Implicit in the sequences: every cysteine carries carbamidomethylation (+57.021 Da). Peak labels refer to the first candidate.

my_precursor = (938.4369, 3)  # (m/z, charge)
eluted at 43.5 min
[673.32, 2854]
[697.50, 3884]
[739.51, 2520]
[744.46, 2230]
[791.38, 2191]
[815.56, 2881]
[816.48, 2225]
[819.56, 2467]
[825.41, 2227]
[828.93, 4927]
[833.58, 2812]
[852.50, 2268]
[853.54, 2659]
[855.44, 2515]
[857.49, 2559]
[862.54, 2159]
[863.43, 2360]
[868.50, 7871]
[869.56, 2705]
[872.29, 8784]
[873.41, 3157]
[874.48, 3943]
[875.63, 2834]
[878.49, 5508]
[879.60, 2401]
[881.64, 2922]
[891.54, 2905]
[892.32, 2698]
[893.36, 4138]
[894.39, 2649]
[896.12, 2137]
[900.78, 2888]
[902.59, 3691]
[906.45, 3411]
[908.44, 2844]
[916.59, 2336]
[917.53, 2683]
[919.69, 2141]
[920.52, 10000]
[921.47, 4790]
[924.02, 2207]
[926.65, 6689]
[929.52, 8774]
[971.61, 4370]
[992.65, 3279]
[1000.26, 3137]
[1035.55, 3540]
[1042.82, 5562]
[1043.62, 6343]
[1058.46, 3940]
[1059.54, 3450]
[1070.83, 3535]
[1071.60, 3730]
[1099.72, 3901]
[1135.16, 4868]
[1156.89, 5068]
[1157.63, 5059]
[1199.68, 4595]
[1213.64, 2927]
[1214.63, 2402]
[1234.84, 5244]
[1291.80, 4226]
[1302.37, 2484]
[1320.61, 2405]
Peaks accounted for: 673.32 y6+; 744.46 y7+; 828.93 b16++; 855.44 y9-NH3+; 872.29 y9+; 873.41 y9+ isotope; 878.49 b17++; 971.61 b18++; 1000.26 b19++; 1035.55 b20++; 1058.46 y10+; 1070.83 b21++; 1135.16 b22++; 1157.63 y11+; 1234.84 b24++; 1291.80 b25++
Leading candidate: LGSESEVGWTHMEAAAVWGAAQQANGR
Confidence in the match: 90%
Calculated monoisotopic mass: 2812.2987 Da
Mass error: -3.5 ppm
Backbone bonds with an ion: 9 of 26
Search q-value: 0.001
Precursor neutral mass: 2812.289 Da
Termini: one end was not made by the enzyme
Residues whose order the peaks leave open: L1-A16, Q23-A24, G26-R27

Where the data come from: Sample conditions: run type: standard; material: synthetic tryptic peptide pool. Fragmentation by CID; spectra measured on Orbitrap Fusion ETD. The fragment scans are low resolution (about ±0.5 m/z). The peptides are synthetic standards.